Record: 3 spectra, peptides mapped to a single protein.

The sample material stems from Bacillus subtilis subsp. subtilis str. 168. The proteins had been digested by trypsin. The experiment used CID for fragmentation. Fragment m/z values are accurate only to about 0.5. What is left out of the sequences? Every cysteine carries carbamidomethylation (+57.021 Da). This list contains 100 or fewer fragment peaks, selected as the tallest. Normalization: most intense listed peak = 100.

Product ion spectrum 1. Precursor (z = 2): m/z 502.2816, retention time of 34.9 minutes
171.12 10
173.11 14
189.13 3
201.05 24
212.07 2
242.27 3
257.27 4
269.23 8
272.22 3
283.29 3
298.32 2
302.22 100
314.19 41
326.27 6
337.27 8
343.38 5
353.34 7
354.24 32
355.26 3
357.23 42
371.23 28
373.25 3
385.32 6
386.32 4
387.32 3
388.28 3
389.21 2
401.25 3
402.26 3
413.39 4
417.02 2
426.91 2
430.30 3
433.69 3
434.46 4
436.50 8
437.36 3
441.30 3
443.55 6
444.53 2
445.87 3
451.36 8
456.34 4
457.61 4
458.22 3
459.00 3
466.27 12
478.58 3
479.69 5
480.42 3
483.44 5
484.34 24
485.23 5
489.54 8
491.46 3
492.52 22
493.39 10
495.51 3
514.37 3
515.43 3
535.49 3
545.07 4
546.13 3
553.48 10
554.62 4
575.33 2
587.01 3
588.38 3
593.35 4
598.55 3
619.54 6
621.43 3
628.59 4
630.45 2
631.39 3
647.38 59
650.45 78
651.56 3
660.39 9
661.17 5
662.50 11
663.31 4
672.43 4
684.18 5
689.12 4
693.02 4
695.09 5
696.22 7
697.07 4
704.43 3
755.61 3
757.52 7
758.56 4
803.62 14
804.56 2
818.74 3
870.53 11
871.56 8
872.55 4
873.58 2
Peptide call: ANPAPPVGPAL (confidence 99%)
Ion assignments: y7 = 650.45, b7 = 647.38, y4 = 357.23, b4 = 354.24, y6 = 553.48, b4-NH3 = 337.27, b5 = 451.36, a4 = 326.27, y6 isotope = 554.62, y5 = 456.34, y7 isotope = 651.56, b4 isotope = 355.26, b8 = 704.43

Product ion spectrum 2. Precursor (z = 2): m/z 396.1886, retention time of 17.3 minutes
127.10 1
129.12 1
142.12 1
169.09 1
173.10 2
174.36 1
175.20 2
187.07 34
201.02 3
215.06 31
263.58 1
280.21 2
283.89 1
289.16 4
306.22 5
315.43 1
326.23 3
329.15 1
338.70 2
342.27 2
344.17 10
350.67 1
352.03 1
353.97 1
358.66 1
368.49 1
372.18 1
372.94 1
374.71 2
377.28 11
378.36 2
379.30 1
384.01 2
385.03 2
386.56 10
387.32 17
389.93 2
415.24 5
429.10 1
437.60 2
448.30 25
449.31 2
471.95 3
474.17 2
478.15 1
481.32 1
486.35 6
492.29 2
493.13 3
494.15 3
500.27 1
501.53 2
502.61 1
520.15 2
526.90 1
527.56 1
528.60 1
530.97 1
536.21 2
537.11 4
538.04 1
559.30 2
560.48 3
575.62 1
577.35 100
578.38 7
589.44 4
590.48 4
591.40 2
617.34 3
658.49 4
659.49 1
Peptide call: DVEAAMR (confidence 99%)
Ion assignments: y5 = 577.35, a2 = 187.07, b2 = 215.06, y4 = 448.30, precursor-H2O++ = 387.32, y3 = 377.28, b3 = 344.17, y5 isotope = 578.38, b5 = 486.35, y2 = 306.22, b4 = 415.24, y6-H2O = 658.49, b6 = 617.34, b3-H2O = 326.23, y1 = 175.20, y5-H2O = 559.30, y6++ = 338.70, y3 isotope = 378.36, y4 isotope = 449.31, y6-H2O isotope = 659.49

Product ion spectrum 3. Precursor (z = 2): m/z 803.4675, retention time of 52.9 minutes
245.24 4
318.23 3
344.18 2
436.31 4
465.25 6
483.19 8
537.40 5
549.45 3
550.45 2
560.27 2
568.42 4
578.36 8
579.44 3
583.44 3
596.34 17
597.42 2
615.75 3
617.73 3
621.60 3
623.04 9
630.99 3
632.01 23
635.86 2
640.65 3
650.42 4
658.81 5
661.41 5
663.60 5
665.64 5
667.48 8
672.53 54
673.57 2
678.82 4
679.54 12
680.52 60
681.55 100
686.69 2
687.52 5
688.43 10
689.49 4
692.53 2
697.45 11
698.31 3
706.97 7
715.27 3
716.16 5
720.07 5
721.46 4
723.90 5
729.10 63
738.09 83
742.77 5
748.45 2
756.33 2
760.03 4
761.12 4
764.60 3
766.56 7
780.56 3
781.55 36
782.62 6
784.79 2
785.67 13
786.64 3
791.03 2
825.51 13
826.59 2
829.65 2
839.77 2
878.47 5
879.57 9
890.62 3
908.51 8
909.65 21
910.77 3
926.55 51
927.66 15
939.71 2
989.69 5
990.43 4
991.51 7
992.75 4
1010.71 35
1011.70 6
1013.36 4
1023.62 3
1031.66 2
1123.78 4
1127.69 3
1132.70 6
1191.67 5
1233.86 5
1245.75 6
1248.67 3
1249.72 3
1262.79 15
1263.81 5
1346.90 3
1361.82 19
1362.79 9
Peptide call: SFTFITKTPPAAVLL (confidence 99%)
Ion assignments: b13++ = 681.55, b14++ = 738.09, b14-H2O++ = 729.10, y7 = 680.52, b8 = 926.55, y8 = 781.55, y10 = 1010.71, b12++ = 632.01, y9 = 909.65, b13 = 1361.82, b5 = 596.34, b8 isotope = 927.66, b12 = 1262.79, b7 = 825.51, b6-H2O = 679.54, b6 = 697.45, b12-H2O++ = 623.04, b13 isotope = 1362.79, b5-H2O = 578.36, b8-H2O = 908.51, y8 isotope = 782.62, b4-H2O = 465.25, b12-NH3 = 1245.75, y10 isotope = 1011.70, b12 isotope = 1263.81, b11 = 1191.67, a5 = 568.42, y11 = 1123.78, y2 = 245.24, b9 = 1023.62, y9 isotope = 910.77, y6 = 583.44, b6 isotope = 698.31, b3-H2O = 318.23, b5-H2O isotope = 579.44, b5 isotope = 597.42, b7 isotope = 826.59

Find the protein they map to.
Large ribosomal subunit protein uL11 (rplK, Q06796).

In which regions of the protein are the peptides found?
ANPAPPVGPAL (18-28), SFTFITKTPPAAVLL (65-79), DVEAAMR (120-126).

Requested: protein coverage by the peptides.
The protein has 141 residues and they cover 33 of them (23%).